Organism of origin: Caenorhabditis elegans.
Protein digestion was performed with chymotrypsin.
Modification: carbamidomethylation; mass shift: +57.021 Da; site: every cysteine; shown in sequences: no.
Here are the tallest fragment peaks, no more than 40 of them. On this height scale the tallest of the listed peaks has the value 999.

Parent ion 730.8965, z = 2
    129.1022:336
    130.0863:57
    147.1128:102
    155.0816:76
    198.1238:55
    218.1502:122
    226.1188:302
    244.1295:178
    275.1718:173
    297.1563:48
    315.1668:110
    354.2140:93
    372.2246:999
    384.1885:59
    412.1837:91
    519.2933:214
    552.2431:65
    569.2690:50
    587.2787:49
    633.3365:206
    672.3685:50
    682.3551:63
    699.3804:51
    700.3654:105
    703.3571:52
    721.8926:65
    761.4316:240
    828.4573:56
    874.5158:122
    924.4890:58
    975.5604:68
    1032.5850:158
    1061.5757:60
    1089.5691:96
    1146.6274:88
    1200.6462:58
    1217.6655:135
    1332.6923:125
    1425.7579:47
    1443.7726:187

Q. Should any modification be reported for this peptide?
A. No, there is none to report.

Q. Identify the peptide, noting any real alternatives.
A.
* KDANGTIKNFPGAK: 0.99

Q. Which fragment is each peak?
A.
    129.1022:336 y1-H2O
    130.0863:57 y1-NH3
    147.1128:102 y1
    155.0816:76 int. PG
    198.1238:55 ?
    218.1502:122 y2
    226.1188:302 b2-H2O
    244.1295:178 b2
    275.1718:173 y3
    297.1563:48 b3-H2O
    315.1668:110 b3
    354.2140:93 y4-H2O
    372.2246:999 y4
    384.1885:59 ?
    412.1837:91 b4-NH3
    519.2933:214 y5
    552.2431:65 ?
    569.2690:50 b6-H2O
    587.2787:49 b6
    633.3365:206 y6
    672.3685:50 a7
    682.3551:63 b7-H2O
    699.3804:51 ?
    700.3654:105 b7
    703.3571:52 ?
    721.8926:65 precursor-H2O(2+)
    761.4316:240 y7
    828.4573:56 b8
    874.5158:122 y8
    924.4890:58 b9-H2O
    975.5604:68 y9
    1032.5850:158 y10
    1061.5757:60 a10
    1089.5691:96 b10
    1146.6274:88 y11
    1200.6462:58 y12-NH3
    1217.6655:135 y12
    1332.6923:125 y13
    1425.7579:47 ?
    1443.7726:187 ?

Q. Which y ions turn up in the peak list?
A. y1, y2, y3, y4, y5, y6, y7, y8, y9, y10, y11, y12 and y13.

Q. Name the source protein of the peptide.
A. Glutamate dehydrogenase (gdh-1, Q23621), residues 330 to 343.

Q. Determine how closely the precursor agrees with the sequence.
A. Since the calculated m/z is 730.8964, the error works out to +0.1 ppm.